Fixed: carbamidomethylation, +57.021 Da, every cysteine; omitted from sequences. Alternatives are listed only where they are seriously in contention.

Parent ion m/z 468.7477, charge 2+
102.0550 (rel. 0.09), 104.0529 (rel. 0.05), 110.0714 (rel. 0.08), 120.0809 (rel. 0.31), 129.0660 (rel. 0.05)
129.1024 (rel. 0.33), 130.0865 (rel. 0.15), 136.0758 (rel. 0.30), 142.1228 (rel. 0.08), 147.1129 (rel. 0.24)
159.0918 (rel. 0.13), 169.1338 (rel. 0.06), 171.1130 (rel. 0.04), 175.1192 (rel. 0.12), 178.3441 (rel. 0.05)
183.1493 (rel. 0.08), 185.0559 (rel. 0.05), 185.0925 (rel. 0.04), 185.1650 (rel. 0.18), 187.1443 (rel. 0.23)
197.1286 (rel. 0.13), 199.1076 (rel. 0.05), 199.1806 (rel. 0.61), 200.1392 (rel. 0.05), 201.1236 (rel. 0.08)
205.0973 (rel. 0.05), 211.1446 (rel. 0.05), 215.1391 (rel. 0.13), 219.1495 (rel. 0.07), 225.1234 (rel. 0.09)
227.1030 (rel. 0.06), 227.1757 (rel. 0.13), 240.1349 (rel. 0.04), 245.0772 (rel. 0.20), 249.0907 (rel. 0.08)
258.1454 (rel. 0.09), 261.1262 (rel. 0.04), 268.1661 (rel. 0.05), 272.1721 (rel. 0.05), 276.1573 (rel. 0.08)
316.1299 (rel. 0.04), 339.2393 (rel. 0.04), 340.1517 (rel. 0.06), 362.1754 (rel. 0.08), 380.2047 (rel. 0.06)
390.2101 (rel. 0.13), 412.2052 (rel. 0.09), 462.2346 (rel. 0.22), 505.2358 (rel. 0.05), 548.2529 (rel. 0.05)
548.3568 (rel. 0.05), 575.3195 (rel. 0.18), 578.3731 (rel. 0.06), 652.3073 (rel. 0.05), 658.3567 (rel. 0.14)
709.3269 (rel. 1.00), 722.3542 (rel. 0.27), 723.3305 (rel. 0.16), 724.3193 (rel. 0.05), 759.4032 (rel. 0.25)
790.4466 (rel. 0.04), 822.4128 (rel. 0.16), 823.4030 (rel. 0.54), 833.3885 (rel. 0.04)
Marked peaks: 147.1129 -> y1; 276.1573 -> y2; 462.2346 -> y3; 575.3195 -> y4; 722.3542 -> y5; 823.4030 -> y6; 412.2052 -> y6²⁺; 215.1391 -> b2; 362.1754 -> b3; 129.1024 -> y1-H2O; 130.0865 -> y1-NH3; 258.1454 -> y2-H2O; 658.3567 -> y5-CH4SO; 759.4032 -> y6-CH4SO; 380.2047 -> y6-CH4SO²⁺; 197.1286 -> b2-H2O; 187.1443 -> a2; 548.2529 -> internal TM(+15.99)IW; 102.0550 -> imm(E); 104.0529 -> imm(M); 159.0918 -> imm(W)
Candidates:
1. ITM(+15.99)IWEK [99%]
Modified residues: oxidation on M3
Elemental formula: C43H69N9O12S
Calculated mass: 935.4786 Da
Matched intensity: 41%
Measured neutral mass: 935.481 Da

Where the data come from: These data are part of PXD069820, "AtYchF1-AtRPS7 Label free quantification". The origin of the sample is Arabidopsis thaliana. Recorded for this sample: material: whole seedlings; time: 11 days old. The proteins underwent trypsin digestion. Tandem mass spectra were obtained on Orbitrap Fusion Lumos by means of HCD fragmentation.